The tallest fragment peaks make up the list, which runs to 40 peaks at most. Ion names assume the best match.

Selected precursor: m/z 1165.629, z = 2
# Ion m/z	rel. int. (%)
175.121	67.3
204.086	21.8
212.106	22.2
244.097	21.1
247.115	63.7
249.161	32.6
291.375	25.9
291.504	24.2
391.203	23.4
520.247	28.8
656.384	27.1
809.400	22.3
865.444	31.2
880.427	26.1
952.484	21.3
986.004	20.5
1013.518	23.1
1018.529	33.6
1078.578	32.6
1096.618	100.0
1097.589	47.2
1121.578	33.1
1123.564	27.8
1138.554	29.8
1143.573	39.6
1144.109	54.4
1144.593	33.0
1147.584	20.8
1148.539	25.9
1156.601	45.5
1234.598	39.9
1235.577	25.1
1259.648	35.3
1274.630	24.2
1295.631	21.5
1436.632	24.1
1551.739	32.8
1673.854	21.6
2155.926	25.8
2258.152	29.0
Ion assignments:
- y1, 175.12
- y5, 656.38
- y9, 1096.62
- y17^2, 986.00
- b9, 1018.53
- b11, 1234.60
- y7-NH3, 865.44
- parent-H2O^2, 1156.60
Top hit: VLFIC(cam)TANVTDTIPEPLRDR, probability 0.90
Modified residues: carbamidomethylation on C5
Molecular formula: C102H168N28O32S
Monoisotopic mass: 2329.2100 Da
Share of listed intensity explained: 28%
Source protein: Lon protease homolog, mitochondrial (LONP1, P36776)
Protein's organism: Homo sapiens

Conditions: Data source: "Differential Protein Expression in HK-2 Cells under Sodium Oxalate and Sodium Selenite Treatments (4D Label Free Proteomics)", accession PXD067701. organism=Homo sapiens. Sample details: strain: HK-2; material: cells. Cleavage enzyme: trypsin. Instrument: Q Exactive; fragmentation: HCD.